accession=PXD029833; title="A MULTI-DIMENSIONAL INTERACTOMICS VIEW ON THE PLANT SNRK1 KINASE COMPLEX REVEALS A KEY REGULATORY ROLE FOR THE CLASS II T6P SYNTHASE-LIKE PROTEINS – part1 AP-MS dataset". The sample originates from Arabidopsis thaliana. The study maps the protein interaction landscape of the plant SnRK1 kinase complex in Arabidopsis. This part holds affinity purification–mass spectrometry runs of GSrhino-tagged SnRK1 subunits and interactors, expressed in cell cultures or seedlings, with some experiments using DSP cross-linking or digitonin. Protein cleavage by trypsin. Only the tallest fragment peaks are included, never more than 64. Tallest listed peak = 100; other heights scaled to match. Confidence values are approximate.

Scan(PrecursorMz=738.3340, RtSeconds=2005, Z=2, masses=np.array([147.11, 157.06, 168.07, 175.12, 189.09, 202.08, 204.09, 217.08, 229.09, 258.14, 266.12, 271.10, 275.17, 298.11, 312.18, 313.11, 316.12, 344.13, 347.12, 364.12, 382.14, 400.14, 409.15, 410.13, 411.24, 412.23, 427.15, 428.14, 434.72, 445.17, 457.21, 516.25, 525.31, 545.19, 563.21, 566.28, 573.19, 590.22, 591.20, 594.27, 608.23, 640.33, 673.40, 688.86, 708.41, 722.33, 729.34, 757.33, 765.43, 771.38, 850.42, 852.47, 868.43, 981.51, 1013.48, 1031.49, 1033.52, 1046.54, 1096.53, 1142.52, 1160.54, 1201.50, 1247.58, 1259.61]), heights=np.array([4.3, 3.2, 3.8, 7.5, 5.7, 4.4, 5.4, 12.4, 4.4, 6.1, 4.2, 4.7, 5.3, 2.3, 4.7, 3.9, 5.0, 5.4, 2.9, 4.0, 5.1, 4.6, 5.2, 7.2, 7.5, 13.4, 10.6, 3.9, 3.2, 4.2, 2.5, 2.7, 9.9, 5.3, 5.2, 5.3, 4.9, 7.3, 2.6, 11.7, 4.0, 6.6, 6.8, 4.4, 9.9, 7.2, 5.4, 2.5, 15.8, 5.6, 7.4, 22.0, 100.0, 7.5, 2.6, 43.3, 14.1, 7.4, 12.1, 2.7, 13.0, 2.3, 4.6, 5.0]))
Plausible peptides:
1. GGNSEYPMDLHQK (very strong)
Calculated monoisotopic mass: 1474.6511 Da | Precursor mass error: +1.6 ppm | Bonds covered: 10 of 12 | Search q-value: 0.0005 | From protein: Probable NOT transcription complex subunit VIP2 (VIP2, Q9FPW4) | Location: 324-336 | Organism: Arabidopsis thaliana | Order not fixed by the main ion series: G1-N3
Peak annotations: 147.11 (y(1)), 202.08 (int. NS), 229.09 (b(3)), 258.14 (y(2)-NH3), 266.12 (int. HQ), 275.17 (y(2)), 298.11 (b(4)-H2O), 316.12 (b(4)), 344.13 (int. PMD), 412.23 (y(3)), 427.15 (b(5)-H2O), 428.14 (b(5)-NH3), 434.72 (y(7)++), 445.17 (b(5)), 457.21 (int. PMDL), 516.25 (y(8)++), 525.31 (y(4)), 590.22 (b(6)-H2O), 591.20 (b(6)-NH3), 594.27 (int. PMDLH), 608.23 (b(6)), 640.33 (y(5)), 722.33 (int. PMDLHQ), 771.38 (y(6)), 850.42 (y(7)-H2O), 868.43 (y(7)), 1013.48 (y(8)-H2O), 1031.49 (y(8)), 1142.52 (y(9)-H2O), 1160.54 (y(9)), 1201.50 (b(11)), 1247.58 (y(10))
Likely co-fragmented peptide: SEYDESGPSIVHR (2+), giving 175.12 (y(1)), 217.08 (b(2)), 312.18 (y(2)), 411.24 (y(3)), 708.41 (y(6)), 765.43 (y(7)), 852.47 (y(8)), 981.51 (y(9)), 1096.53 (y(10))